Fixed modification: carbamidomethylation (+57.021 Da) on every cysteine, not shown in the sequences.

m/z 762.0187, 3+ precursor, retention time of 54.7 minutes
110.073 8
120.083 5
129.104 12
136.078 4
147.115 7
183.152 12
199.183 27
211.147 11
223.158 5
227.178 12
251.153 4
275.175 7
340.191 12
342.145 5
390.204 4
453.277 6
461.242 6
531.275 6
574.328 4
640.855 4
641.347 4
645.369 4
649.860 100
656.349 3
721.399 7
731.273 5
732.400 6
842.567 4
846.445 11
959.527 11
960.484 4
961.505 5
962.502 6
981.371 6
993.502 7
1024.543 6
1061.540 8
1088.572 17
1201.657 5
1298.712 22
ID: IIEHIDPQDLESYMEEHGE
Certainty: 0.90
Mods: none
Molecular formula: C98H146N24O37S
Calculated monoisotopic mass: 2283.0001 Da
Explained intensity: 22%
Backbone bonds with an ion: 6 of 18
Protein match: Peptide deformylase (def, A0AAW9JU44)
Species: Carnobacterium maltaromaticum
Order not fixed by the main ion series: E3-D6, P7-D9, L10-E11, S12-Y13, M14-E16, H17-E19
Fragment matches:
- 110.073: immonium H
- 136.078: immonium Y
- 199.183: a2
- 227.178: b2
- 342.145: y3
- 531.275: b9++
- 721.399: b6
- 731.273: y6
- 981.371: y8
- 1061.540: b9
Probably mixed in: IIPLELNSALADQK, 2+, precursor 762.95. Ions: y1 147.115, y2 275.175, y3 390.204, y4 461.242, y5 574.328, y6 645.369, y7 732.400, y8 846.445, y9 959.527, y10 1088.572, y11 1201.657, y12 1298.712

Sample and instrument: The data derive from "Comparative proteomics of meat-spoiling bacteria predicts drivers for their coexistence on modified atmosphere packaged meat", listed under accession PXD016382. Recorded for this sample: material: bacterial cells; medium: meat simulation medium; time: exponential growth phase. Digested with trypsin. Measured on Q Exactive HF-X (HCD).